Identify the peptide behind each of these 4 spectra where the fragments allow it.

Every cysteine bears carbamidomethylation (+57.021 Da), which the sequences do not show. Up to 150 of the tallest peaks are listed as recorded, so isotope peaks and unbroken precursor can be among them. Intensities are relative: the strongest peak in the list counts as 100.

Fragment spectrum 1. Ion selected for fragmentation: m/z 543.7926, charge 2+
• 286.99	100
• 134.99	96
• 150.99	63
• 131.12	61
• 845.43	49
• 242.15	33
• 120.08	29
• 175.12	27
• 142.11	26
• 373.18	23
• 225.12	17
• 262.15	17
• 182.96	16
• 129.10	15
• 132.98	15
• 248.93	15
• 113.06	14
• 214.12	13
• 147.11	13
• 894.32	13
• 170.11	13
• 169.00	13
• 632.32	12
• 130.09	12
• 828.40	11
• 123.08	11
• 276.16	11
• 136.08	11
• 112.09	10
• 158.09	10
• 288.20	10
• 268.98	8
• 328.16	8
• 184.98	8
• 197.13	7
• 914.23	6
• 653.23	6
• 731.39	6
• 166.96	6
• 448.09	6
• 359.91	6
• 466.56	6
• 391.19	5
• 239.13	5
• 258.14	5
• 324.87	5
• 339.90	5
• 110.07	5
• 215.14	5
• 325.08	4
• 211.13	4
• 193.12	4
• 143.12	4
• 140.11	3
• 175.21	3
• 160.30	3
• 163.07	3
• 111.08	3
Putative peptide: LQNVN[+0.9840]LQEK (toss-up) or LQNVNLQ[+0.9840]EK (toss-up)
The doubt is over which residue is modified.
Protein: Large ribosomal subunit protein bL28 (rpmB, Q31S95)
Matched peaks (first sequence): y7+ = 845.43 | b2+ = 242.15 | b2-NH3+ = 225.12 | y1-H2O+ = 129.10 | y1+ = 147.11 | y5+ = 632.32 | y1-NH3+ = 130.09 | y7-NH3+ = 828.40 | y2+ = 276.16 | y6+ = 731.39 | y2-H2O+ = 258.14

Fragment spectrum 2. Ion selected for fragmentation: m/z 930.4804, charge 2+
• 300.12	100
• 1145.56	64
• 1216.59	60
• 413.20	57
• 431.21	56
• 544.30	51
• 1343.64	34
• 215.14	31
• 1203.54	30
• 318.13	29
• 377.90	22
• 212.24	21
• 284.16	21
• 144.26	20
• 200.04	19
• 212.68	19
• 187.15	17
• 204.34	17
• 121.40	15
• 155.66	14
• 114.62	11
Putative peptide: DTTIIVAGDENKADVAAR picked at isotope +1 (very likely)
Protein: Chaperonin GroEL 2 (groEL2, Q5N3T6)
Matched peaks: b3-H2O+ = 300.12 | y11+ = 1145.56 | y12+ = 1216.59 | b4-H2O+ = 413.20 | b4+ = 431.21 | b5+ = 544.30 | TI internal = 215.14 | b3+ = 318.13 | TI-CO internal = 187.15

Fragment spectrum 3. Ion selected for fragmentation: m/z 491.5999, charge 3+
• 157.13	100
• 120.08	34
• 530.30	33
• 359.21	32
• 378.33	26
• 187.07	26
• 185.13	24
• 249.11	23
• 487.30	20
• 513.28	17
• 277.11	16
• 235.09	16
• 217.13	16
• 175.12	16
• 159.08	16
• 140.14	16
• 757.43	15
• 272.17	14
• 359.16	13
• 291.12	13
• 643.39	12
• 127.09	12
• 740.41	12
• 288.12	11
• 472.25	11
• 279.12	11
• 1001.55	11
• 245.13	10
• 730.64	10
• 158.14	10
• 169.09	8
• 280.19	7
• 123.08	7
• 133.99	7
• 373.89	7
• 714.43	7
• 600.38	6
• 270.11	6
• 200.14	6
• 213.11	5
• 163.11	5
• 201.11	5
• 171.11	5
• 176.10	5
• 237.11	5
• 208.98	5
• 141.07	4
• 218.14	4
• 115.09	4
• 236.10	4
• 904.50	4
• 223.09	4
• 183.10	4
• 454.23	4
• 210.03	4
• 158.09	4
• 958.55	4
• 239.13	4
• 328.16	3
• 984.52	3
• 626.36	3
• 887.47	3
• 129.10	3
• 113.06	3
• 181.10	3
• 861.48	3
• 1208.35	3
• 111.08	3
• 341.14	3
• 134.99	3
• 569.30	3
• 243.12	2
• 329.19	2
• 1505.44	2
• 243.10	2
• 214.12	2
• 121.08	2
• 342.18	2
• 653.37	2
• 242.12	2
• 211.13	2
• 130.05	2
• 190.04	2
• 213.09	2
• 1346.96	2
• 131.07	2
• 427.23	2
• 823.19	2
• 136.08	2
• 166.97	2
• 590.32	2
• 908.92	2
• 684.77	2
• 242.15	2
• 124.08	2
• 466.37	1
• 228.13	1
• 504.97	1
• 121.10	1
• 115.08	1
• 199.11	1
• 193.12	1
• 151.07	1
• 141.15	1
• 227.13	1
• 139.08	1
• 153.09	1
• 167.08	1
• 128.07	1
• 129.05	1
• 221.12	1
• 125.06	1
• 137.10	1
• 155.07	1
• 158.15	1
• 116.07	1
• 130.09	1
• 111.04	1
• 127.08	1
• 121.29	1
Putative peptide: ALGETPFNIK[+43.0058]SPR (very likely)
Precursor mass error: -0.3 ppm; Protein: Phycobilisome rod-core linker polypeptide (Synpcc7942_2030, Q31LK9)
Matched peaks: a2+ = 157.13 | immonium F = 120.08 | y4+ = 530.30 | y3+ = 359.21 | GE internal = 187.07 | b2+ = 185.13 | y4-NH3+ = 513.28 | PF-CO internal = 217.13 | y1+ = 175.12 | GE-CO internal = 159.08 | y6+ = 757.43 | y2+ = 272.17 | y5+ = 643.39 | y6-NH3+ = 740.41 | GET internal = 288.12 | b5+ = 472.25 | y8+ = 1001.55 | PF internal = 245.13 | a2+ iso1 = 158.14 | GET-H2O internal = 270.11 | NI-CO internal = 200.14 | LG internal = 171.11 | PF-CO internal iso1 = 218.14 | y7+ = 904.50 | b5-H2O+ = 454.23 | y1-NH3+ = 158.09 | y8-NH3+ = 984.52 | y5-NH3+ = 626.36 | y7-NH3+ = 887.47 | TP-H2O internal = 181.10 | b6+ = 569.30 | immonium F iso1 = 121.08 | y3-NH3+ = 342.18 | b3+ = 242.15 | NI internal = 228.13 | TP internal = 199.11

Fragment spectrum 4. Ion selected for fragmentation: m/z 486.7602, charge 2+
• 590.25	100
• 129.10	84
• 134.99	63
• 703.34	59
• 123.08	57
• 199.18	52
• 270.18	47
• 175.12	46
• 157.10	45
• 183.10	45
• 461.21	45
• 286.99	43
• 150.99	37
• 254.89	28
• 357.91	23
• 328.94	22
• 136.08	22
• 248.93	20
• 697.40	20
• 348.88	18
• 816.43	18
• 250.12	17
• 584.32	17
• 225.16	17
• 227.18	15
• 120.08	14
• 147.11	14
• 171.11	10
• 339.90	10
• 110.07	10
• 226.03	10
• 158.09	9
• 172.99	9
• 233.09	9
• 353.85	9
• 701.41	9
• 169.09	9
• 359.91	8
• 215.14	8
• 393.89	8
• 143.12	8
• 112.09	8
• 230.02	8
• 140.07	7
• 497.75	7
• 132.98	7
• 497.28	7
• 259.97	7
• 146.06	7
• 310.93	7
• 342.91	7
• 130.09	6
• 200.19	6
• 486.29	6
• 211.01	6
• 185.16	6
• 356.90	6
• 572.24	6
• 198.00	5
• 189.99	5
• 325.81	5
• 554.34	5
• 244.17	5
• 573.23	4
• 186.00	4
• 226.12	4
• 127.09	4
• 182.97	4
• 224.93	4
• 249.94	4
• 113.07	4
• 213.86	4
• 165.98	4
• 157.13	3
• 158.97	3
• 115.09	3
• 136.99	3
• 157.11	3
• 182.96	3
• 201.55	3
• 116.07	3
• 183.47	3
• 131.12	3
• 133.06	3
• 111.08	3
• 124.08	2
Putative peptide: GVLIQ[+0.9840]GNDR (near certain)
Precursor mass error: +2.3 ppm; Protein: Elongation factor G (fusA, Q31PV4)
Matched peaks: y5+ = 590.25 | a2+ = 129.10 | y6+ = 703.34 | b3+ = 270.18 | y1+ = 175.12 | b2+ = 157.10 | y4+ = 461.21 | y7+ = 816.43 | y1-NH3+ = 158.09 | immonium R-NH3 = 112.09 | y5-H2O+ = 572.24 | y5-NH3+ = 573.23 | y1-H2O+ = 157.11

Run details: In terms of species, the sample is from Synechococcus elongatus PCC 7942 = FACHB-805. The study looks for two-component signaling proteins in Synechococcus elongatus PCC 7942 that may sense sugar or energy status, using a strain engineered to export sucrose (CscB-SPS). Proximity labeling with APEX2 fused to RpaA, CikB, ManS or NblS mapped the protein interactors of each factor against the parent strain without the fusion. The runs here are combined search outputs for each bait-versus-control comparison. The protein sample was treated with trypsin for digestion. Instrument = Q Exactive. Fragment m/z values are singly charged equivalents where a charge could be assigned, and as recorded otherwise.